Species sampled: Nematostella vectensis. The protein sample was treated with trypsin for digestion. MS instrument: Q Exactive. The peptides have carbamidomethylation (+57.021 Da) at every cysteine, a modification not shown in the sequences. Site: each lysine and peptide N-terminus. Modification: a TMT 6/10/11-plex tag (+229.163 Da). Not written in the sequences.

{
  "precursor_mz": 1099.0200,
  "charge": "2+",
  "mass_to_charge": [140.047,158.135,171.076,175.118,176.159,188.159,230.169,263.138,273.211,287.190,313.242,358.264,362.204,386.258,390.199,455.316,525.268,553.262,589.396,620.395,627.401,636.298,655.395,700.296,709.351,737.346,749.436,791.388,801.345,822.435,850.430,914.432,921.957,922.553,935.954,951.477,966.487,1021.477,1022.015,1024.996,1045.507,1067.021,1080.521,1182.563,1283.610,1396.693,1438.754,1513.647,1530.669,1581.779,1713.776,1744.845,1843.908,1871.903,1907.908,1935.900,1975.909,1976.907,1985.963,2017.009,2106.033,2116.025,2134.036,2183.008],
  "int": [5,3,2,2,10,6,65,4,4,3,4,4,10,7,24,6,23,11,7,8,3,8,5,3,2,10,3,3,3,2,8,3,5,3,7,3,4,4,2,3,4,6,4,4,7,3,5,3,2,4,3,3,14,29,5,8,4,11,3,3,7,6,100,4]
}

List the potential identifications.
{"CYM[+15.9949]TITESGCEKPF": "99%"}

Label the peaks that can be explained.
263.138: y2, 620.395: y3, 749.436: y4, 966.487: y6, 1182.563: y8, 1283.610: y9, 1396.693: y10, 390.199: b1, 553.262: b2, 700.296: b3, 801.345: b4, 914.432: b5, 636.298: b3-CH4SO, 737.346: b4-CH4SO, 850.430: b5-CH4SO, 951.477: b6-CH4SO, 1080.521: b7-CH4SO, 1513.647: b11-CH4SO, 362.204: a1, 525.268: a2, 1067.021: p-CH4SO 2+, 230.169: whole tag

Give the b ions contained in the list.
b1, b2, b3, b4 and b5.

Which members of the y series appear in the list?
y2, y3, y4, y6, y8, y9 and y10.

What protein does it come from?
Uncharacterized protein (NEMVEDRAFT_v1g224395, A7TA59), residues 65 to 78.

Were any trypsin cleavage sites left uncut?
The peptide contains none.